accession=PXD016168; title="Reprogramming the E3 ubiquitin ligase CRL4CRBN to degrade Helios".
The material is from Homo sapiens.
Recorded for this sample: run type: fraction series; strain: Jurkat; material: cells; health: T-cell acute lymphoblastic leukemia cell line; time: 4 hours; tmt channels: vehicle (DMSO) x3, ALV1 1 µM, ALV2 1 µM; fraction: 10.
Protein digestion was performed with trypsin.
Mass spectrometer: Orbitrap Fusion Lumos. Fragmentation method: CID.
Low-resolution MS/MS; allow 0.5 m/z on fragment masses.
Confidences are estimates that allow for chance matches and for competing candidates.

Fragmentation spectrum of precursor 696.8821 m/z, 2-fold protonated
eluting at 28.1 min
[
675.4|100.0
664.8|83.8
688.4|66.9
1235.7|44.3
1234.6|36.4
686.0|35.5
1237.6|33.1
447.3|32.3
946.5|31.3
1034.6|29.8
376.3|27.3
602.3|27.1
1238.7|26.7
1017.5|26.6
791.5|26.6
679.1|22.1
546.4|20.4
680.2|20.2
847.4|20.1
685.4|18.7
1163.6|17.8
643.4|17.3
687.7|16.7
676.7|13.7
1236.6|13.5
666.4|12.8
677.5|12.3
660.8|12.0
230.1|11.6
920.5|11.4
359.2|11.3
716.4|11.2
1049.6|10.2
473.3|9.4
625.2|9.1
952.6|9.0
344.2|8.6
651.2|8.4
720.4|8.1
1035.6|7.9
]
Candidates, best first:
1) [+229.1629]-ENENMVAK[+229.1629] (99%)
Mods: a TMT 6/10/11-plex tag on the N-terminus and a TMT 6/10/11-plex tag on K8; Protein: TATA element modulatory factor (TMF1, P82094); Taxon: Homo sapiens; Measured neutral mass: 1391.750 Da; Residues whose order the peaks leave open: none
Annotation: 359.2 (b1), 376.3 (y1), 447.3 (y2), 473.3 (b2), 546.4 (y3), 602.3 (b3), 716.4 (b4), 791.5 (y5), 847.4 (b5), 920.5 (y6), 946.5 (b6), 1017.5 (b7), 1034.6 (y7), 1035.6 (y7 iso1)